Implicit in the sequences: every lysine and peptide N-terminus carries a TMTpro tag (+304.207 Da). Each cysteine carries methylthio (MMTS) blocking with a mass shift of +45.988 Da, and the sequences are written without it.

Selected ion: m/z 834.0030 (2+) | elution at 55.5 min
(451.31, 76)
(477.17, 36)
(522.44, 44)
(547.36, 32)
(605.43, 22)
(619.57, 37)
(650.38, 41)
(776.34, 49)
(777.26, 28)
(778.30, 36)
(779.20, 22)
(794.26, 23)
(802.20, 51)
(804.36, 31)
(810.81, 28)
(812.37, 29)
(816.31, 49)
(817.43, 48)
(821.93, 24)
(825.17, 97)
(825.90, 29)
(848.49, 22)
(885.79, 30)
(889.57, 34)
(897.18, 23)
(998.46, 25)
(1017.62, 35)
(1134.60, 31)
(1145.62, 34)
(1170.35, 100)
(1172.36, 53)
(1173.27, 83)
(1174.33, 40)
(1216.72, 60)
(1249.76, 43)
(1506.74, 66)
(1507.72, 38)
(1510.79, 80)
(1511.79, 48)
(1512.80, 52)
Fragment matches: y1+ = 451.31, y2+ = 522.44, y3+ = 650.38, y4+ = 778.30, y8+ = 1249.76, b4+ = 776.34, b5+ = 889.57, b6+ = 1017.62, b7+ = 1145.62, b8+ = 1216.72, parent-H2O++ = 825.17, parent-NH3++ = 825.90, b4+ M+1 = 777.26, y4+ M+1 = 779.20
Call: LTQELQQAK - 0.99
Mods: only the fixed ones
Chemical formula: C61[13C]14H129N15[15N]4O22
Monoisotopic mass: 1665.9911 Da
Precursor mass error: +0.2 ppm
Matched intensity: 36%
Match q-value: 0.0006
Measured neutral mass: 1665.991 Da
Order taken from the database: T2-E4

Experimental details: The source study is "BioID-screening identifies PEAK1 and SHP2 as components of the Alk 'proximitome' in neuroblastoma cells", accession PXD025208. The sample was prepared from Homo sapiens. Sample conditions: strain: neuroblastoma cell line expressing inducible ALK-BirA*; material: cells; extract: streptavidin pull-down of biotinylated proteins. Enzyme used for proteolysis: trypsin. Instrument: Orbitrap Fusion Lumos; fragmentation: CID. The fragment scans are low resolution (about ±0.5 m/z).